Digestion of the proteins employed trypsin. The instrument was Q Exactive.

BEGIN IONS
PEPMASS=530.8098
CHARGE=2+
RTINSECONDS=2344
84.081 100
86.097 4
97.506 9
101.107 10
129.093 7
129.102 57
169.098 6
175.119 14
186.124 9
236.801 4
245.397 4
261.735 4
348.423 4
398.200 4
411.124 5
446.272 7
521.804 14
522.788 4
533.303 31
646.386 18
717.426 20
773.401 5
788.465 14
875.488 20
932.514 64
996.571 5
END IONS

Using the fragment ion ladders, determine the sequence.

The neutral mass of the precursor (m/z 530.8098, 2+) is 1059.605 Da.

From the C-terminus, the y series, with water plus one proton (19.018) as its origin:
y1 175.119: +156.101 = R
y? 446.272: +271.153 = unidentified residues
y? 533.303: +87.031 = S
y? 646.386: +113.083 = L/I
y? 717.426: +71.040 = A
y? 788.465: +71.039 = A
y? 875.488: +87.023 = S
y? 932.514: +57.026 = G
Intact peptide (MH+) less the final y ion: 128.10 = K

Reading, N- to C-terminus: KGSAALS[271.153]R (unresolved stretches are given as masses). Any L could be I.

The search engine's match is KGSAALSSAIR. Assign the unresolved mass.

Gap 271.153 -> SAI (271.153)
Calculated mass 1059.604 Da; observed 1059.605 Da.

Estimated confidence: secure
What each peak is:
immonium K-17	84.08
immonium L/I	86.10
a1	101.11
b2-17	169.10
y1	175.12
b2	186.12
b5-17	398.20
y4	446.27
precursor-18^2	521.80
y5	533.30
y6	646.39
y7	717.43
y8	788.47
y9	875.49
y10	932.51